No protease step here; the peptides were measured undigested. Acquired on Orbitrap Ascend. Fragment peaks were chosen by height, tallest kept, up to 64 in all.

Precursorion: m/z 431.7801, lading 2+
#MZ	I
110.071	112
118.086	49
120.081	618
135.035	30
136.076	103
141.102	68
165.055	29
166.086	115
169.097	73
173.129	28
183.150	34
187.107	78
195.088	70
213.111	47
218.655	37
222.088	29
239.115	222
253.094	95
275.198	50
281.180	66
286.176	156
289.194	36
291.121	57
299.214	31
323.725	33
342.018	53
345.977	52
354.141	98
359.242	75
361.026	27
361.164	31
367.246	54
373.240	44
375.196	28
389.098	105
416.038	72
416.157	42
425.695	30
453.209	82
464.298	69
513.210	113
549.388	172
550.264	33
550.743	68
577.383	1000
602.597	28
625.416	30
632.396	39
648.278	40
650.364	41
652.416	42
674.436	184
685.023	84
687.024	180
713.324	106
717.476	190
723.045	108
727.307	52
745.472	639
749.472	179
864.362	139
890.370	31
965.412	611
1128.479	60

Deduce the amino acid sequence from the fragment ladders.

The uncharged mass of the precursor at m/z 431.7801 (2+) is 861.546 Da.

Reading from the C-terminal end, the y series starts at water plus a proton (19.018):
y1 118.086: +99.068 = V
y3 286.176: +168.090 = tentatively A + P, order unknown
y 652.416: +366.240 = a gap, left open
y 749.472: +97.056 = P
Step from the last y ion to MH+: 113.08 = L/I

With a proton (1.007) as the starting point, the b ladder from the N-terminus reads:
b 367.246: +366.239 = a gap, left open
b 464.298: +97.052 = P
b 577.383: +113.085 = L/I
b 674.436: +97.053 = P
b 745.472: +71.036 = A
Mass difference, last b ion to MH+ minus H2O: 99.07 = V

From b 367.246, y 652.416 and the neutral mass: 156.10 = R

The peptide LPRPLPAV is the match, with a theoretical mass of 861.544 Da. Telling L from I takes more than these masses.

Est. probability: 99%
Interpreted peaks: [(118.086, "y1"), (286.176, "y3"), (652.416, "y6"), (749.472, "y7"), (367.246, "b3"), (464.298, "b4"), (577.383, "b5"), (289.194, "b5^2"), (674.436, "b6"), (745.472, "b7"), (373.240, "b7^2"), (183.150, "a2"), (549.388, "a5"), (717.476, "a7")]
Likely also present: THDVPYHDYF/3 at m/z 431.86, with y1 166.086, b2 239.115, b3 354.141, b4 453.209, b5 550.264, b6 713.324, b8 965.412, b9 1128.479